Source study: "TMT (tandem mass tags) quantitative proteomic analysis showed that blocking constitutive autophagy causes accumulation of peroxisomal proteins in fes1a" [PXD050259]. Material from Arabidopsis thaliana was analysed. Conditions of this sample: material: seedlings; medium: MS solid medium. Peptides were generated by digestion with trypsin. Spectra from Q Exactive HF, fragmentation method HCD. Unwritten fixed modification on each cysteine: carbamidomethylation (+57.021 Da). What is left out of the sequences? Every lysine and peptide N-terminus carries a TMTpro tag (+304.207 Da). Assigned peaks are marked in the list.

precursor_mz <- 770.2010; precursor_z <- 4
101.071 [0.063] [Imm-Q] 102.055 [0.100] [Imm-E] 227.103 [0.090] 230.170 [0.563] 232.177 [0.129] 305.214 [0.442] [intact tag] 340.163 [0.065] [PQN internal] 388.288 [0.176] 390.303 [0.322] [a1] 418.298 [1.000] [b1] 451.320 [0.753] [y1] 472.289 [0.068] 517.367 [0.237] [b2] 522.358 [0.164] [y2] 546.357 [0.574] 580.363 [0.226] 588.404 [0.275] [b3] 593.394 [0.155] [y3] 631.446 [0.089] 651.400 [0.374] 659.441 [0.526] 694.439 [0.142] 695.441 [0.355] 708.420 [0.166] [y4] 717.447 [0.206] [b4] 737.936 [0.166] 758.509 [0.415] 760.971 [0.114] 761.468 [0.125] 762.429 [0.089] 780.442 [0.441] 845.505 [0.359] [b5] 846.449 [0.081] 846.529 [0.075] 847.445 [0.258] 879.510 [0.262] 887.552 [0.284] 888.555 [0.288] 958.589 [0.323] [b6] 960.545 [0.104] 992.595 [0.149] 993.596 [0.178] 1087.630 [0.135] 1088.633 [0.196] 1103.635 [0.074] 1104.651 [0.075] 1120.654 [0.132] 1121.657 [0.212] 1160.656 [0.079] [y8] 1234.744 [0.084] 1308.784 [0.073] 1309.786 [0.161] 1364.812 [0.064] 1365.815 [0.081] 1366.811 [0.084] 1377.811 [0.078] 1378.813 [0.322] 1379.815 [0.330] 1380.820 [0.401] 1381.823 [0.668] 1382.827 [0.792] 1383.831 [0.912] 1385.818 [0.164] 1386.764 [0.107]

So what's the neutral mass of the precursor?
Multiplying (m/z − 1.00728) by 4 gives a neutral mass of 3076.775 Da.

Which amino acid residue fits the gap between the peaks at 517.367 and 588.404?
The observed gap, 71.037, agrees with the residue mass of alanine (A), 71.037.

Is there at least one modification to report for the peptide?
No.

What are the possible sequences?
IVAEQLPEETKAPQNLDAAK
Conf.: high
Looks chimeric with: LQLVEAEK (2+, m/z 769.48): b2 at 546.357 | y2 at 580.363 | y3 at 651.400 | b3 at 659.441 | b4 at 758.509 | y4 at 780.442 | y5 at 879.510 | b5 at 887.552 | y6 at 992.595 | b7 at 1087.630 | y7 at 1120.654